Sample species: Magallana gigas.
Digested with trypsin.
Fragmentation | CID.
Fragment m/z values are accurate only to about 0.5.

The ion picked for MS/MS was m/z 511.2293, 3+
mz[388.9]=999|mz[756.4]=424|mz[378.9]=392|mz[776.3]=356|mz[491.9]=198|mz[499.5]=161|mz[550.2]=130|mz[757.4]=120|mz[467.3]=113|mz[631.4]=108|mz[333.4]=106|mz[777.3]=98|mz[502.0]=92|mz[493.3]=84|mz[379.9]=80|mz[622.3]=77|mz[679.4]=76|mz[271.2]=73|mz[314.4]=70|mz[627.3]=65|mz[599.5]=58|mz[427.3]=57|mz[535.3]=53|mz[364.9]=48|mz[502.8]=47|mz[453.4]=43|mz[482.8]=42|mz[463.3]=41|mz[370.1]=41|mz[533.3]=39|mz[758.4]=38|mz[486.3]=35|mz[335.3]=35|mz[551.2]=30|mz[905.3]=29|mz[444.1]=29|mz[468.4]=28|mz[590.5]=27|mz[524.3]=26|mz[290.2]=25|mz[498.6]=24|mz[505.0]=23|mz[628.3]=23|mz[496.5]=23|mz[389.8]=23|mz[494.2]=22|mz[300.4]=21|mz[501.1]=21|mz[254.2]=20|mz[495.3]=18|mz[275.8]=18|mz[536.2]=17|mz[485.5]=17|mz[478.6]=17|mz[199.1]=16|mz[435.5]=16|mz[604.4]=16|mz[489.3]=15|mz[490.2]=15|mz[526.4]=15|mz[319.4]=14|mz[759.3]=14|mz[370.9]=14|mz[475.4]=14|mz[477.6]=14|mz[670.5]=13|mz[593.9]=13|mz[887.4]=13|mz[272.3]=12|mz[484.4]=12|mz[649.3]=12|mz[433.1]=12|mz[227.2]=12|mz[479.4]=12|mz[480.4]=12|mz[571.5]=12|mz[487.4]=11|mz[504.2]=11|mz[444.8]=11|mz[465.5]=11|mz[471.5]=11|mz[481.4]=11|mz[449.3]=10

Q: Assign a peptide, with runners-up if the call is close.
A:
1) NRPVC(+57.02)EPESQC(+57.02)R, confident

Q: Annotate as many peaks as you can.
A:
  335.3 y2
  463.3 y3
  550.2 y4
  776.3 y6
  388.9 y6(2+)
  905.3 y7
  453.4 y7(2+)
  631.4 y10(2+)
  271.2 b2
  467.3 b4
  627.3 b5
  756.4 b6
  378.9 b6(2+)
  427.3 b7(2+)
  491.9 b8(2+)
  535.3 b9(2+)
  468.4 b4 13C
  551.2 y4 13C
  628.3 b5 13C
  757.4 b6 13C
  777.3 y6 13C

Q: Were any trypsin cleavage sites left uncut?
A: No.

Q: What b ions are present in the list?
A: b2, b4, b5, b6, b7, b8 and b9.